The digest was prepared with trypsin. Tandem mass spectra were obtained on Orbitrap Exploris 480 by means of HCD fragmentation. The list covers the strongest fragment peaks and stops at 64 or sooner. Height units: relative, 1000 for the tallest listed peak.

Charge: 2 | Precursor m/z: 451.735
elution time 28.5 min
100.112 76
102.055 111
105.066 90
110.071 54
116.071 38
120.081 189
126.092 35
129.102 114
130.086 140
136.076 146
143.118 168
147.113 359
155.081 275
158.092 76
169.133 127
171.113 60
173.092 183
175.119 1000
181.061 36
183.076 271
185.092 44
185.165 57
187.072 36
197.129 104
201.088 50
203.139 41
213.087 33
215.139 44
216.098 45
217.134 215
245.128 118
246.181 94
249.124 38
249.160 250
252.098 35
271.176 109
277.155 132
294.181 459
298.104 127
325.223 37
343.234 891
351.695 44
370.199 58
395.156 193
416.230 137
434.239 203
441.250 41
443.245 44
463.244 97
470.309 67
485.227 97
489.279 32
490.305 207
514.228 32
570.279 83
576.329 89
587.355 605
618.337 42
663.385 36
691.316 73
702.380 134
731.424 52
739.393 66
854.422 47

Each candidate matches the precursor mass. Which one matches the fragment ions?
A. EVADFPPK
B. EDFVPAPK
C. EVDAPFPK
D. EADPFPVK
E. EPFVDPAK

D
b and y ions that find a matching peak: 1 for A, 1 for B, 1 for C, 9 for D and 1 for E.

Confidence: 0.99
Fragment matches:
147.113 → y1+ +K
246.181 → y2+ +V
343.234 → y3+ +P
490.305 → y4+ +F
587.355 → y5+ +P
294.181 → y5++
702.380 → y6+ +D
351.695 → y6++
201.088 → b2+ +EA
129.102 → y1-H2O+
130.086 → y1-NH3+
325.223 → y3-H2O+
183.076 → b2-H2O+
298.104 → b3-H2O+
395.156 → b4-H2O+
102.055 → a1+
173.092 → a2+
169.133 → int. PV-CO
185.092 → int. DP-CO
187.072 → int. AD
197.129 → int. PV
213.087 → int. DP
217.134 → int. PF-CO
245.128 → int. PF
441.250 → int. PFPV
120.081 → immonium F